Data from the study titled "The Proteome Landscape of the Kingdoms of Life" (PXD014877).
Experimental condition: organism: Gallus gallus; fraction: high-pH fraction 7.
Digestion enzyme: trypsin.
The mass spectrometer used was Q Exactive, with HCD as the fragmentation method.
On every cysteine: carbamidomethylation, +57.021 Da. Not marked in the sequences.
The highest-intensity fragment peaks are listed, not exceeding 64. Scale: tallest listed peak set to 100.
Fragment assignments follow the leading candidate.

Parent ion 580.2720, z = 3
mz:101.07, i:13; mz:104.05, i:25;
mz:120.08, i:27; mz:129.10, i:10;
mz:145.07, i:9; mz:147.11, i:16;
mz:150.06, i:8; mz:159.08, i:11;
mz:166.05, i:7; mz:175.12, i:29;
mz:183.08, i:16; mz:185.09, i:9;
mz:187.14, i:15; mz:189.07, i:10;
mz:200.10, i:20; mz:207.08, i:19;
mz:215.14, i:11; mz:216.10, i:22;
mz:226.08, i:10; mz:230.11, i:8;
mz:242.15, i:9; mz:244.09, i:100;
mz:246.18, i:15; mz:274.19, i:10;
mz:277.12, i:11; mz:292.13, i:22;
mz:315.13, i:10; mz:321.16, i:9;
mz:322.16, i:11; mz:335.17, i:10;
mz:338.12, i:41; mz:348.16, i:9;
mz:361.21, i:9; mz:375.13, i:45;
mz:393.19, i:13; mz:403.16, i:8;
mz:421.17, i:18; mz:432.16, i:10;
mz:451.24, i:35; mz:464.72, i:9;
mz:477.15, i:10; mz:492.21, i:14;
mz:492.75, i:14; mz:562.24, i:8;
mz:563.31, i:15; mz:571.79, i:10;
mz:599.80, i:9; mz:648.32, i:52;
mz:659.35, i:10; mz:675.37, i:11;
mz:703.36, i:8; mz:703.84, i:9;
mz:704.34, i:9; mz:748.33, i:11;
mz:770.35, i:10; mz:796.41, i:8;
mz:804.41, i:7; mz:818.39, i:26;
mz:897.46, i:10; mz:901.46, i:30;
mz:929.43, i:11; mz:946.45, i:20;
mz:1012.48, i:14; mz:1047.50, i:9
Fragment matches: 175.12 y1+, 274.19 y2+, 659.35 y5+, 796.41 y6+, 897.46 y7+, 1012.48 y8+, 599.80 y10++, 648.32 y11++, 770.35 y13++, 200.10 b2+, 315.13 b3+, 703.84 y12-H2O++, 183.08 b2-NH3+, 101.07 immonium Q, 704.34 y12-H2O++ isotope
Candidate sequences:
* AQDEPSVDTHQQEVR (99%)
Modifications: none
Share of listed intensity explained: 22%
Cleavages seen: 10 of 14
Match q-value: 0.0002
Source protein: Required for excision 1-B domain containing (C19orf60, A0A8V1AIQ3)
Position in protein: 183-197
Protein's organism: Gallus gallus